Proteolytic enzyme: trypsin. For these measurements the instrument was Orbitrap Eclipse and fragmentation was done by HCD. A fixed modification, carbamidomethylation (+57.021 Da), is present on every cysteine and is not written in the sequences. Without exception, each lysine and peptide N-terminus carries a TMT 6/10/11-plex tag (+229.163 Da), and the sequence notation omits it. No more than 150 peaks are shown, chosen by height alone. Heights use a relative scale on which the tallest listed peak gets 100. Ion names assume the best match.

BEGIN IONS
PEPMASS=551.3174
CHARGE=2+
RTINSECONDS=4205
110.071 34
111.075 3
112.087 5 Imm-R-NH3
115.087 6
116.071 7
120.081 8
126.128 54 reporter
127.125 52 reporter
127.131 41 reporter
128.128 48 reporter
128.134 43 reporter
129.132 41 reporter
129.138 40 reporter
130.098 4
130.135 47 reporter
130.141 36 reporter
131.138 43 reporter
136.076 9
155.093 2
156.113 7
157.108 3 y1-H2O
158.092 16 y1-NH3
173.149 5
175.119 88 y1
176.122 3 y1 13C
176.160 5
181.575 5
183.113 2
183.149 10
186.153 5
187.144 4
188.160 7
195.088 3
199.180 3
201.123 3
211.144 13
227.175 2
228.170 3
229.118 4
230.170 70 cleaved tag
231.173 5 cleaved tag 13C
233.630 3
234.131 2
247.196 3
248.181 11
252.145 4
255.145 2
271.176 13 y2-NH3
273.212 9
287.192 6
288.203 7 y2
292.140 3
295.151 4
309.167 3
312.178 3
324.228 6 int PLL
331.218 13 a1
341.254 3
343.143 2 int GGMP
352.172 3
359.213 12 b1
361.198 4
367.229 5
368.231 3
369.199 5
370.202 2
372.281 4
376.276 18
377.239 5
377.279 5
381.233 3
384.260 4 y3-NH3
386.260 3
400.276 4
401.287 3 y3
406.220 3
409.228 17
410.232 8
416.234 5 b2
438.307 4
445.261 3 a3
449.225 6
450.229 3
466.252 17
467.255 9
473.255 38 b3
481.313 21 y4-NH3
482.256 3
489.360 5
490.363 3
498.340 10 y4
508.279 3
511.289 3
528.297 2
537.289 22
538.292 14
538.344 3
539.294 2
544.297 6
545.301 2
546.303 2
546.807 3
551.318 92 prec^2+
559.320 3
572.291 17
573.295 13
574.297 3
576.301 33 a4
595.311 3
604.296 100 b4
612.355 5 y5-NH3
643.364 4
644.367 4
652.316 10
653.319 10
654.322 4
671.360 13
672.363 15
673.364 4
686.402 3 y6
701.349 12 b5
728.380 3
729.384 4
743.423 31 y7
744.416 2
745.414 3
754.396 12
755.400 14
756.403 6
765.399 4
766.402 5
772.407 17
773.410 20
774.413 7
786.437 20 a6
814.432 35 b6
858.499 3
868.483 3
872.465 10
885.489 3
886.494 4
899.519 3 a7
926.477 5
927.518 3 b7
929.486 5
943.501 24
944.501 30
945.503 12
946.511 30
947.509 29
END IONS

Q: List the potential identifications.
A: EGGMPLLR (99%)

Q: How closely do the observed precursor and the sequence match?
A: Taking 551.3180 as the calculated m/z, the error equals -1.1 ppm.

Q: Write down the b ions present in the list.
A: b1, b2, b3, b4, b5, b6 and b7.